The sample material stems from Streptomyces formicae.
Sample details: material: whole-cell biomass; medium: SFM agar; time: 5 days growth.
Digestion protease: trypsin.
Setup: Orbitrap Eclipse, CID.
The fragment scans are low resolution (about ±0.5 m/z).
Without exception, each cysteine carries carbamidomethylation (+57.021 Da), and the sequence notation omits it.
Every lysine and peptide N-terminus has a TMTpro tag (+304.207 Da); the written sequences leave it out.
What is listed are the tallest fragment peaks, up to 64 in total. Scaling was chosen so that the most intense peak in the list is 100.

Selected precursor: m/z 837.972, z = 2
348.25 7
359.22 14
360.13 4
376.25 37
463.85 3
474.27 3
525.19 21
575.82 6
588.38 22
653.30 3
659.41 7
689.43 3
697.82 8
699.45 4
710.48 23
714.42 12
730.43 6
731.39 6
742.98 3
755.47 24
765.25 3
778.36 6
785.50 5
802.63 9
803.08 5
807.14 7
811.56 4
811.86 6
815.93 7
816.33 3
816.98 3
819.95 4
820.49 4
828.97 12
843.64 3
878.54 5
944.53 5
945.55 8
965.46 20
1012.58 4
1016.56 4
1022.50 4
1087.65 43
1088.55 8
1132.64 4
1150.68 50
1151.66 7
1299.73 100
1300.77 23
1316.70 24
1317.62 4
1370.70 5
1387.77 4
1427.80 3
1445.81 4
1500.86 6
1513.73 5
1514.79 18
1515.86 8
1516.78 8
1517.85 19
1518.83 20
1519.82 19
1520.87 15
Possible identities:
1. APDAALTGTVDALR: 0.99
Elemental formula: C66[13C]7H124N18[15N]2O24
Calculated mass: 1673.9273 Da
Explained intensity: 48%
Bond coverage: 10 of 13
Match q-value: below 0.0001
Protein: Homoserine dehydrogenase (KY5_5472, A0A291QFA9)
Organism: Streptomyces formicae
Order taken from the database: P2-D3, G8-V10
Peaks accounted for: 1299.73 y13, 1087.65 y11, 376.25 b1, 1316.70 b11, 1300.77 y13 M+1, 588.38 b3, 359.22 y3, 828.97 p-H2O++, 714.42 y7-NH3, 945.55 y9, 1088.55 y11 M+1, 659.41 b4, 348.25 a1, 730.43 b5, 1500.86 b13, 944.53 b7, 360.13 y3 M+1, 1317.62 b11 M+1, 1387.77 b12, 1016.56 y10, 474.27 y4, 843.64 b6